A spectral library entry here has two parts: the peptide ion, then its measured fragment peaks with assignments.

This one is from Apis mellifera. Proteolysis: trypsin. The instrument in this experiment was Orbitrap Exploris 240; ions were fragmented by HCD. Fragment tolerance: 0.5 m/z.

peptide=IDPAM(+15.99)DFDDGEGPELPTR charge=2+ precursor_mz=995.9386
159.13 (9)
169.10 (41)
175.18 (26) [y1]
183.21 (9)
199.21 (11)
202.08 (10)
213.08 (11)
217.23 (10)
219.13 (10)
229.17 (14) [b2]
261.31 (9)
263.11 (10)
284.15 (15)
285.18 (10)
316.16 (33)
326.27 (11) [b3]
334.32 (11)
356.25 (17) [y3-NH3]
367.20 (19)
368.17 (9)
373.27 (100) [y3]
374.28 (17) [y3 13C]
397.10 (10)
415.15 (11)
416.31 (8)
431.19 (34)
432.20 (9)
433.19 (9)
486.37 (60) [y4]
487.27 (8) [y4 13C]
514.25 (10)
550.18 (18)
612.26 (12)
693.38 (13)
712.44 (18) [y6]
713.48 (9) [y6 13C]
769.43 (56) [y7]
770.44 (38)
808.35 (18)
849.89 (9)
950.43 (13)
955.55 (54) [y9]
956.59 (29) [y9 13C]
1021.48 (9)
1070.63 (35) [y10]
1071.55 (20) [y10 13C]
1135.63 (19)
1185.64 (35) [y11]
1186.56 (28) [y11 13C]
1248.66 (13)
1249.60 (10)
1332.71 (22) [y12]
1333.67 (16) [y12 13C]
1334.59 (9)
1361.89 (12)
1362.86 (10)
1447.79 (21) [y13]
1448.82 (36)
1449.71 (9)
1530.80 (21)
1531.81 (23)
1532.87 (12)
1601.86 (8)
1602.81 (11)
Reliability: 0.99

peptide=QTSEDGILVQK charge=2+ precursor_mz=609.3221
129.18 (55) [y1-H2O]
130.17 (39)
136.14 (14)
140.15 (37)
147.23 (52) [y1]
157.17 (21)
159.21 (14)
169.22 (10)
171.16 (17)
184.27 (27)
185.17 (56)
189.16 (20)
195.16 (19)
199.21 (25)
202.16 (22) [a2]
212.20 (26) [b2-H2O]
213.20 (25)
217.16 (33)
228.17 (25)
230.19 (19) [b2]
235.24 (12)
239.20 (22)
240.18 (23)
254.16 (13)
257.26 (54) [y2-H2O]
258.23 (100) [y2-NH3]
273.22 (17)
275.25 (65) [y2]
282.15 (13)
284.22 (21)
286.21 (23)
301.25 (17)
314.15 (13)
332.19 (12)
341.33 (11)
369.22 (12)
371.15 (13)
374.31 (52) [y3]
383.33 (13)
389.23 (13)
393.18 (12)
397.22 (12)
399.30 (20)
411.16 (11)
428.19 (10) [b4-H2O]
470.38 (11) [y4-NH3]
484.22 (10)
487.37 (52) [y4]
488.35 (10) [y4 13C]
543.26 (18) [b5-H2O]
544.23 (11)
583.28 (12)
600.35 (37)
601.31 (23)
657.49 (31) [y6]
658.51 (11) [y6 13C]
713.34 (40) [b7-H2O]
714.40 (20) [b7-H2O 13C]
772.55 (32) [y7]
773.54 (12) [y7 13C]
826.45 (37) [b8-H2O]
827.43 (18)
925.61 (15) [b9-H2O]
988.62 (18) [y9]
Reliability: 0.99

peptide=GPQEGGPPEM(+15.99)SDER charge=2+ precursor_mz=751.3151
126.23 (88)
127.30 (51)
129.10 (60)
136.19 (41)
138.05 (88)
155.21 (72) [b2]
168.17 (33)
171.14 (68)
175.23 (57) [y1]
186.15 (58)
199.08 (67)
200.14 (79)
204.19 (82)
205.17 (35)
226.19 (44)
227.20 (32)
230.01 (41)
283.28 (61) [b3]
304.31 (93) [y2]
312.26 (38)
340.23 (37)
341.26 (39)
352.12 (33)
373.10 (35)
379.10 (46)
399.04 (35)
423.03 (53)
470.12 (31)
509.32 (37) [b6-NH3]
525.86 (100)
527.16 (31)
554.46 (35)
556.49 (33)
576.99 (39)
578.58 (33)
579.17 (34)
581.54 (53)
583.38 (57)
595.51 (37)
598.78 (32)
606.51 (52)
619.79 (66)
637.78 (53)
638.58 (39)
653.28 (36) [y5]
697.47 (32)
726.24 (32)
755.52 (35)
765.58 (47)
785.42 (33)
798.43 (38)
864.34 (33)
912.50 (41)
913.05 (39)
914.52 (33)
969.48 (98)
976.40 (48) [y8]
1026.57 (83)
1027.67 (34)
1090.58 (75) [y10]
1121.44 (42)
1176.65 (66)
1219.53 (51) [y11]
1348.90 (36)
Reliability: 0.99